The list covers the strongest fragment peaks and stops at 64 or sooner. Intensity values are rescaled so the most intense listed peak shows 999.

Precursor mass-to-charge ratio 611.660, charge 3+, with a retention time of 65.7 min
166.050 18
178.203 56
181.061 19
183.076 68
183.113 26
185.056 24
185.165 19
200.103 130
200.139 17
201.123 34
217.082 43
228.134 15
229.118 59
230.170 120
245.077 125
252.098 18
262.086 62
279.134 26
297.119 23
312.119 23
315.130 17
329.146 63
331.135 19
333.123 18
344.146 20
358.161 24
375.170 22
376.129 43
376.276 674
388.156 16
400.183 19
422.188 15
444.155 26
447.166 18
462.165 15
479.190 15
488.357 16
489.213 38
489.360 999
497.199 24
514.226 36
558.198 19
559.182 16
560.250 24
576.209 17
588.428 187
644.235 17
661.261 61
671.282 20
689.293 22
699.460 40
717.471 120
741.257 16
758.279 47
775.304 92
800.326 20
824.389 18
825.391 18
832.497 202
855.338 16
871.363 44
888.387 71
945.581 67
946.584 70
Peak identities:
376.28,y1 +K(tmt)
489.36,y2 +L
588.43,y3 +V
717.47,y4 +E
832.50,y5 +D
945.58,y6 +L
200.10,b2 +AQ
329.15,b3 +E
400.18,b4 +A
514.23,b5 +N
661.26,b6 +M(ox)
775.30,b7 +N
888.39,b8 +L
699.46,y4-H2O
183.08,b2-NH3
312.12,b3-NH3
497.20,b5-NH3
644.24,b6-NH3
758.28,b7-NH3
824.39,b8-CH4SO
871.36,b8-NH3
200.14,internal NL-CO
201.12,internal LD-CO
217.08,internal DE-CO
228.13,internal NL
229.12,internal LD
245.08,internal DE
262.09,internal NM(ox)
297.12,internal EAN-H2O
315.13,internal EAN
333.12,internal ANM(ox)
344.15,internal DEV
358.16,internal LDE
375.17,internal M(ox)NL
376.13,internal NM(ox)N
447.17,internal ANM(ox)N
462.17,internal EANM(ox)
489.21,internal NM(ox)NL
230.17,intact tag
825.39,b8-CH4SO iso1
946.58,y6 iso1
Top candidate: AQEANM(ox)NLLDEVLK(tmt)
Match confidence: 99%
PTMs: oxidation on M6 and a TMT 6/10/11-plex tag on K14
Elemental formula: C75[13C]4H134N19[15N]O27S
Calculated monoisotopic mass: 1831.9553 Da
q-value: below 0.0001
Precursor neutral mass: 1831.958 Da
Order not shown by the fragments: A1-Q2

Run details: organism=Mus musculus. Sample conditions: run type: fraction series; material: liver; genotype: Hlcs floxed; time: 24 h fasted; tmt mix: eGFP-injected control and iCre-injected Hlcs liver knockout; fraction: 20. The proteins underwent trypsin digestion. Mass spectrometer Orbitrap Fusion Lumos, fragmentation HCD.